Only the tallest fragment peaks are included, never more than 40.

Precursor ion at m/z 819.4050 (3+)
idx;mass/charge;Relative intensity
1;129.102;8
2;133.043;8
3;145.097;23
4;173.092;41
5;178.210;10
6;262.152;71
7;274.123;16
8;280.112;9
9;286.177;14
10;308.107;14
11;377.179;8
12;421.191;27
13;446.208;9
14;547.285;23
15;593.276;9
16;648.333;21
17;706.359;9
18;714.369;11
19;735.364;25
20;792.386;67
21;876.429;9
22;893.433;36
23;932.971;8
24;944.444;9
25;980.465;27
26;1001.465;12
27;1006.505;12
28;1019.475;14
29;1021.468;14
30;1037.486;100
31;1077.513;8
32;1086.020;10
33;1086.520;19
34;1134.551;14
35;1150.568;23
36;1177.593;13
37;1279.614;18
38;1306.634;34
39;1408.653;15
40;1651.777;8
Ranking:
1. TAIC[+57.0215]FLVDKEEIGSTGSTGLDSR: 99%
Modifications: carbamidomethylation on C4
Molecular formula: C103H170N28O39S
Precursor mass error: +1.3 ppm
Explained intensity: 87%
Bond coverage: 18 of 22
Precursor neutral mass: 2455.193 Da
Order taken from the database: T1-A2, D8-K9, G19-L20, S22-R23
Assignments: 133.04 Imm-C(cam), 145.10 a2, 173.09 b2, 262.15 y2, 274.12 internal-IC[+57.0215], 280.11 internal-C[+57.0215]F-CO, 286.18 b3, 308.11 internal-C[+57.0215]F, 377.18 y3, 421.19 internal-IC[+57.0215]F, 446.21 b4, 547.29 y5, 593.28 b5, 648.33 y6, 706.36 b6, 735.36 y7, 792.39 y8, 893.43 y9, 980.47 y10, 1019.48 y11-H2O, 1037.49 y11, 1077.51 y20-NH3++, 1086.02 y20++, 1086.52 y20++ isotope, 1150.57 y12, 1177.59 b10, 1279.61 y13, 1306.63 b11, 1408.65 y14, 1651.78 y16

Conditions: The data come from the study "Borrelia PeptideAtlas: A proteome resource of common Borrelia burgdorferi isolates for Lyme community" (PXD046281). Sample species: Borreliella burgdorferi. Sample conditions: run type: fraction series; strain: B31-5A4; extract: total proteome, high pH reversed-phase fractionation; fraction: fraction 1.